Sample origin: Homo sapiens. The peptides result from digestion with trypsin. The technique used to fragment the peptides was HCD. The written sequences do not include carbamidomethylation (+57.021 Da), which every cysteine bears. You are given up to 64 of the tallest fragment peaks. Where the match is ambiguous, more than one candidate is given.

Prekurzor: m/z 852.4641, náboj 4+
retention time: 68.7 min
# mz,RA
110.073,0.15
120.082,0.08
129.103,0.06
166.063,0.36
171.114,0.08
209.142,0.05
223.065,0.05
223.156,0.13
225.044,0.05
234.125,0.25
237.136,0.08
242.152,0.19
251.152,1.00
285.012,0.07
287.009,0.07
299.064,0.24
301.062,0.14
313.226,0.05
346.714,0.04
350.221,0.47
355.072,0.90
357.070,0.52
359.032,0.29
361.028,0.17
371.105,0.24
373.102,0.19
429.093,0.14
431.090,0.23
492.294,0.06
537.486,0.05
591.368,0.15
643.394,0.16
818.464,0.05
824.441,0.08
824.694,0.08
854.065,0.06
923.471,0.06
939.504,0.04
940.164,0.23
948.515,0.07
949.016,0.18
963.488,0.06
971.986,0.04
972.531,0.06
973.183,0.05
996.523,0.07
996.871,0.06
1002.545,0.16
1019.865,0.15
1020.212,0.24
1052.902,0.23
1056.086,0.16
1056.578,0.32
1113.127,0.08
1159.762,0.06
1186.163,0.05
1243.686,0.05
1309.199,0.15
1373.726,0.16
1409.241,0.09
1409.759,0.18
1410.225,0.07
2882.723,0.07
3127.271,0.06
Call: IHVAAVAQMDFISKNFVYRTLPFDQLVQR (90%)
Formula: C157H244N42O41S
Calculated mass: 3405.8020 Da
Precursor mass error: +7.4 ppm
Bonds covered: 11 of 28
From protein: tRNA wybutosine-synthesizing protein 5 (TYW5, A2RUC4)
Taxon: Homo sapiens
Precursor neutral mass: 3405.827 Da
Order not shown by the fragments: I1-H2, A7-Q8, F11-I12, S13-K14, N15-L21, P22-D24, Q25-R29
Labelled peaks: 251.152 b2, 350.221 b3, 1052.902 y27 3+, 242.152 VAA internal, 643.394 y5, 1373.726 b24-H2O 2+, 1056.086 y17 2+, 1002.545 y8, 591.368 b6, 1309.199 y21 2+, 110.073 imm H, 1019.865 y26 3+, 223.156 a2, 120.082 imm F, 948.515 y15 2+, 492.294 b5, 972.531 y24 3+, 1186.163 y19 2+, 1243.686 y20 2+, 939.504 y23 3+